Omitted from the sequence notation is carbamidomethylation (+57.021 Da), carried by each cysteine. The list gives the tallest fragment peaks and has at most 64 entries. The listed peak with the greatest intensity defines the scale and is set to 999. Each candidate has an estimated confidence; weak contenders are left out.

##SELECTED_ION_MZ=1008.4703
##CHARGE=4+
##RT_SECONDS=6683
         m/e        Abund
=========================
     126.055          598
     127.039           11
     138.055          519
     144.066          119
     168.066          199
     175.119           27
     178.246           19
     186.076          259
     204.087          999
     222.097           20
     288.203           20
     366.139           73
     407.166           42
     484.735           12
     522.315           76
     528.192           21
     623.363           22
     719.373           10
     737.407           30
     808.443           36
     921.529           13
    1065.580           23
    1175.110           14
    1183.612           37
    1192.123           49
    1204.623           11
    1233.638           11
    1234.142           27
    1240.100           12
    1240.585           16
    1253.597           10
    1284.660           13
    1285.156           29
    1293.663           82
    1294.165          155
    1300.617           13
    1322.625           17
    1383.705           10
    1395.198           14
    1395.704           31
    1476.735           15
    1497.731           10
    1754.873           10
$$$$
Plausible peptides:
- LGLSFNSISAVDNGSLANTPHLR with an N-glycan of about 1648 Da, composition not settled (probable)
Measured neutral mass: 4029.852 Da
Ion assignments: 175.12 -> y1, 288.20 -> y2, 522.32 -> y4, 623.36 -> y5, 737.41 -> y6, 808.44 -> y7, 921.53 -> y8, 1065.58 -> y10, 719.37 -> b7, 1204.62 -> b12, 138.06 -> oxonium HexNAc fragment, 144.07 -> oxonium HexNAc fragment, 168.07 -> oxonium HexNAc-2H2O, 186.08 -> oxonium HexNAc-H2O, 204.09 -> oxonium HexNAc, 366.14 -> oxonium HexHexNAc, 528.19 -> oxonium Hex2HexNAc, 1192.12 -> Y0(2+), 1293.66 -> Y1(2+), 1395.20 -> Y2(2+), 1294.17 -> Y1(2+) iso1, 1395.70 -> Y2(2+) iso1

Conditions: Sample origin: Homo sapiens. Sample conditions: material: intervertebral disc; extract: 4M guanidine hydrochloride extract, tryptic peptides; fraction: high pH reversed-phase fraction 2. Protease for the digest: trypsin. Acquired on Orbitrap Fusion Lumos with HCD.